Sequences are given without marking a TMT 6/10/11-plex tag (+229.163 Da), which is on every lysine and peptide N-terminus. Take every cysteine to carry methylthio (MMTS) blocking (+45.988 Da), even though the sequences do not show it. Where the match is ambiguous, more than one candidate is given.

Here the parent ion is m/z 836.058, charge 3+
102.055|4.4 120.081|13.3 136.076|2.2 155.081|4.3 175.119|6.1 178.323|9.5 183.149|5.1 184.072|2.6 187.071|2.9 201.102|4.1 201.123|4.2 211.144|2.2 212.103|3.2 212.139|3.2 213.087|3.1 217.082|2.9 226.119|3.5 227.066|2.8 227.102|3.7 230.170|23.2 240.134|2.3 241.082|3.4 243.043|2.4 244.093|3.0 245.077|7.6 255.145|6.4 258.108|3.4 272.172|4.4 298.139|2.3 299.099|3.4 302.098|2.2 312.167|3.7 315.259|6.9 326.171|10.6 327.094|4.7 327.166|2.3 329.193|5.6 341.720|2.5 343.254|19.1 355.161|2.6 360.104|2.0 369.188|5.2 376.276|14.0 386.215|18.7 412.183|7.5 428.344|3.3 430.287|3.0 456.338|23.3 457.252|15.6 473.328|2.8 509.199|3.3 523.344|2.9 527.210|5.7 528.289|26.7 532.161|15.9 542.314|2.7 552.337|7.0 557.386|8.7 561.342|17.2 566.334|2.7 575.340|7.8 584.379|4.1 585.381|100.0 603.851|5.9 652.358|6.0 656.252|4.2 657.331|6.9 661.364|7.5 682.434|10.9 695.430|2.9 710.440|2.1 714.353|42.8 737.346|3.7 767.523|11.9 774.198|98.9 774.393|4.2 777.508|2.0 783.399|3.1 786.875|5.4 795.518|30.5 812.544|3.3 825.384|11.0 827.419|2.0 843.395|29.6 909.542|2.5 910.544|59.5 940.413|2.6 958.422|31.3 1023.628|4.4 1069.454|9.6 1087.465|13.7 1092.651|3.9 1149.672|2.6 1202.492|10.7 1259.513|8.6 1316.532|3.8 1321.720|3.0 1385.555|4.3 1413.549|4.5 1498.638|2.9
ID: LLEPLDLS[Phospho]GGDEDEGEAAGGPR (confidence 0.99)
Formula: C99[13C]4H166N26[15N]O43P
Backbone bonds with an ion: 21 of 21
Measured neutral mass: 2505.152 Da
Residues the ladder does not order: none
Matched peaks: 102.055 -> imm(E), 155.081 -> internal GP, 175.119 -> y1, 183.149 -> internal PL-28, 187.071 -> internal EG, 211.144 -> internal PL, 212.103 -> internal GGP, 217.082 -> internal DE-28, 227.066 -> internal DE-18, 227.102 -> internal EP, 230.170 -> whole tag, 245.077 -> internal DE, 255.145 -> y2-17, 258.108 -> internal GEA, 272.172 -> y2, 302.098 -> internal GDE, 312.167 -> y3-17, 315.259 -> a1, 326.171 -> internal PLD, 329.193 -> y3, 343.254 -> b1, 360.104 -> internal DED, 369.188 -> y4-17, 386.215 -> y4, 428.344 -> a2, 456.338 -> b2, 457.252 -> y5, 509.199 -> internal LDLS[Phospho], 528.289 -> y6, 557.386 -> a3, 585.381 -> b3, 657.331 -> y7, 682.434 -> b4, 714.353 -> y8, 767.523 -> a5, 777.508 -> b5-18, 795.518 -> b5, 825.384 -> y9-18, 843.395 -> y9, 910.544 -> b6, 940.413 -> y10-18, 958.422 -> y10, 1023.628 -> b7, 1069.454 -> y11-18, 1087.465 -> y11, 1092.651 -> b8-98, 1149.672 -> b9-98, 1202.492 -> y12, 1259.513 -> y13, 1316.532 -> y14, 1321.720 -> b11-98, 1385.555 -> y15-98, 1498.638 -> y16-98

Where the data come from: Sample from Mus musculus. Conditions of this sample: strain: C57BL/6J; material: quadriceps muscle; extract: TiO2 phosphopeptide enrichment (acetyl-lysine flow-through); sex: male; mixed groups: young, aged, aged + Corylin, pooled reference. Proteins were subjected to digestion with trypsin. Note that the instrument was Orbitrap Fusion Lumos.